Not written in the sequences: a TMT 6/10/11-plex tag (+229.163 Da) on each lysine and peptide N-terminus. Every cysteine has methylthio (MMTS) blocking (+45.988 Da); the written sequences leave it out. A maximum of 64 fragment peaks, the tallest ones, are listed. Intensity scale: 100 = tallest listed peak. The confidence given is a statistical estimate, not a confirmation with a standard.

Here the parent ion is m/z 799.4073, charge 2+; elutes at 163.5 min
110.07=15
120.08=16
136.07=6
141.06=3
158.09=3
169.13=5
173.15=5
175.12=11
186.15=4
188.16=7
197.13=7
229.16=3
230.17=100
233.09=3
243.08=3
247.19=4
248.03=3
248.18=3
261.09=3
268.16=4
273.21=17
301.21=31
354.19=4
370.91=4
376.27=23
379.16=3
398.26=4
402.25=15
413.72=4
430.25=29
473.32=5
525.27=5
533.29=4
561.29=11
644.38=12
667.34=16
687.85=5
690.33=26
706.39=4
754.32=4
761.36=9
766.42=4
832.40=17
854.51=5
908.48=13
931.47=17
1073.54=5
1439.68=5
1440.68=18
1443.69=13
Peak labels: 230.17 (intact tag) | 301.21 (b1) | 430.25 (b2) | 690.33 (b4) | 376.27 (y1) | 832.40 (b6) | 931.47 (b7) | 273.21 (a1) | 667.34 (y4) | 402.25 (a2) | 908.48 (y7) | 561.29 (b3) | 761.36 (b5) | 1073.54 (b9) | 525.27 (y2) | 766.42 (y5) | 533.29 (a3) | 233.09 (int(EM-CO)) | 261.09 (int(EM)) | 243.08 (int(EM-H2O))
Possible identities:
  AEMEAAVAACK (firm)
PTMs: only the fixed ones | Formula: C61[13C]8H118N14[15N]2O20S3 | Precursor mass error: -4.9 ppm | Explained intensity: 65% | Organism: Rattus norvegicus | Residues whose order the peaks leave open: none

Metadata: The study covers Mus musculus and Rattus norvegicus. The digestion used trypsin. Data were collected on Q Exactive HF.